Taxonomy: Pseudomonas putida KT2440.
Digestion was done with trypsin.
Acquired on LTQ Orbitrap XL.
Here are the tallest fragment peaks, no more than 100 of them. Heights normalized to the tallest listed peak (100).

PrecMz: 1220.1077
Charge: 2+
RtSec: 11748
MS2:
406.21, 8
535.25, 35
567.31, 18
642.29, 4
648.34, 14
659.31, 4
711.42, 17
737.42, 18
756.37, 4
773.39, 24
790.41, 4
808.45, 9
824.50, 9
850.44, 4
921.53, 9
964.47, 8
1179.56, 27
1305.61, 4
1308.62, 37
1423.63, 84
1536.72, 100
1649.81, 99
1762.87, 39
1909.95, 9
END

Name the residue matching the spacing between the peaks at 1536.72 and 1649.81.
The peaks are 113.09 apart, matching leucine or isoleucine (L/I) with residue mass 113.08.

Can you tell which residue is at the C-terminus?
K, lysine.

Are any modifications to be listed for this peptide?
No reportable modification.

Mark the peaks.
y3 = 406.21; y4 = 535.25; y5 = 648.34; y7 = 850.44; y8 = 964.47; y10 = 1179.56; y11 = 1308.62; y12 = 1423.63; y13 = 1536.72; y14 = 1649.81; y15 = 1762.87; y16 = 1909.95; b7 = 790.41; b6-H2O = 659.31; b7-NH3 = 773.39

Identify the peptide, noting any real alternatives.
TLNNSFIILDESQNTTLEQMK
Match confidence: 99%

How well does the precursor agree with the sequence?
Error +0.4 ppm vs. calculated m/z 1220.1072.